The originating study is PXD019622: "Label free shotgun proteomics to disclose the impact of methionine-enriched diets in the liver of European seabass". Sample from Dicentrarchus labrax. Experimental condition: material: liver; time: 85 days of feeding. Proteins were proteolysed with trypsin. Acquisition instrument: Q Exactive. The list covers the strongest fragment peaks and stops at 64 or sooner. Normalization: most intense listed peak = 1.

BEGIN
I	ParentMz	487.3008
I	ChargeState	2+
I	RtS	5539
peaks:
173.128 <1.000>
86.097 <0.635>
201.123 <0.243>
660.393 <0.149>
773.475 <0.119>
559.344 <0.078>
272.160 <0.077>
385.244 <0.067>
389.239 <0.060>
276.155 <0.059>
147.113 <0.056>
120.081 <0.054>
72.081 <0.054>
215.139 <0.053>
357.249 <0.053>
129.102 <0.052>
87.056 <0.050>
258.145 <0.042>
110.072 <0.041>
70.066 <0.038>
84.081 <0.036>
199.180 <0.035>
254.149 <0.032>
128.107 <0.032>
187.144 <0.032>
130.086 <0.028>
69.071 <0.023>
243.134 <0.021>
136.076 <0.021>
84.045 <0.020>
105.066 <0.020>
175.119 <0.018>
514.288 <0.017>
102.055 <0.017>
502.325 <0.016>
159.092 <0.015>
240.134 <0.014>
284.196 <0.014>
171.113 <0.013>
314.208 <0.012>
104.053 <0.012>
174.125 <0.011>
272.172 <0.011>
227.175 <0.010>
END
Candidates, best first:
* SIITGLLEK 99%
Mods: none
Mass error: +1.5 ppm
Source protein: SEC24 homolog D, COPII coat complex component (sec24d, A0A8C4I6M0)
Organism: Dicentrarchus labrax
Matched peaks: 147.113: y(1) +K | 276.155: y(2) +E | 389.239: y(3) +L | 502.325: y(4) +L | 559.344: y(5) +G | 660.393: y(6) +T | 773.475: y(7) +I | 201.123: b(2) +SI | 314.208: b(3) +I | 129.102: y(1)-18 | 130.086: y(1)-17 | 258.145: y(2)-18 | 173.128: a(2) | 171.113: internal GL | 187.144: internal IT-28 | 199.180: internal II-28 | 215.139: internal IT | 227.175: internal II | 243.134: internal LE | 254.149: internal ITG-18 | 272.160: internal ITG | 284.196: internal GLL | 385.244: internal IITG | 84.045: immonium E-18 | 84.081: immonium K-17 | 86.097: immonium L/I | 102.055: immonium E